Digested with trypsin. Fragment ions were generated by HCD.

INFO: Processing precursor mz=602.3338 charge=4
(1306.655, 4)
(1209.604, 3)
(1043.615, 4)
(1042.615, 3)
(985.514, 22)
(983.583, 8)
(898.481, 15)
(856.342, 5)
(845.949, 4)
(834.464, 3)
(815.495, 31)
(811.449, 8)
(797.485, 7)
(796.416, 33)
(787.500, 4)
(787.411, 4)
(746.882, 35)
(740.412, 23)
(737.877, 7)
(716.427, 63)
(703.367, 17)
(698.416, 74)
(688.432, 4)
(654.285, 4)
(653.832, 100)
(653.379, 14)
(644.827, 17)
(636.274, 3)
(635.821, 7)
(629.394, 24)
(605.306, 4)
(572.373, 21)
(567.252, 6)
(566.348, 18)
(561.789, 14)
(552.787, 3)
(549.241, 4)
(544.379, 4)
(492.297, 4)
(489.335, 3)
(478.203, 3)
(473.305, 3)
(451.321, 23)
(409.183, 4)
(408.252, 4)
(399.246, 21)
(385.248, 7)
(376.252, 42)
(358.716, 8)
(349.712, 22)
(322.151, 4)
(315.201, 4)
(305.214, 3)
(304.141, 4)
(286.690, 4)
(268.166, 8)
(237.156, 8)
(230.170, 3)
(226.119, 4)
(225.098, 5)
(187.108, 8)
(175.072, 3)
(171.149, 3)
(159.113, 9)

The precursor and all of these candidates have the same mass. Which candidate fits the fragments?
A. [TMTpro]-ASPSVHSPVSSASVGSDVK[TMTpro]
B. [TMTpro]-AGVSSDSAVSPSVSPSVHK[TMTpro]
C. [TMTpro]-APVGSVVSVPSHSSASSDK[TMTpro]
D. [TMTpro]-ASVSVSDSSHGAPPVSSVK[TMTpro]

C fits best.

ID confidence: almost certain, 99%
Labelled peaks: 451.321 y1, 566.348 y2, 653.379 y3, 740.412 y4, 811.449 y5, 898.481 y6, 985.514 y7, 561.789 y8++, 1209.604 y9, 605.306 y9++, 1306.655 y10, 653.832 y10++, 703.367 y11++, 746.882 y12++, 796.416 y13++, 845.949 y14++, 376.252 b1, 473.305 b2, 572.373 b3, 629.394 b4, 716.427 b5, 815.495 b6, 552.787 y8-H2O++, 644.827 y10-H2O++, 737.877 y12-H2O++, 787.411 y13-H2O++, 698.416 b5-H2O, 797.485 b6-H2O, 983.583 b8-H2O, 544.379 a3, 688.432 a5, 787.500 a6, 159.113 SV-CO internal, 175.072 SS internal, 187.108 SV internal, 225.098 SH internal, 304.141 PSH-H2O internal, 322.151 PSH internal, 385.248 VVSV internal, 409.183 PSHS internal, 567.252 PSHSSA internal, 305.214 whole tag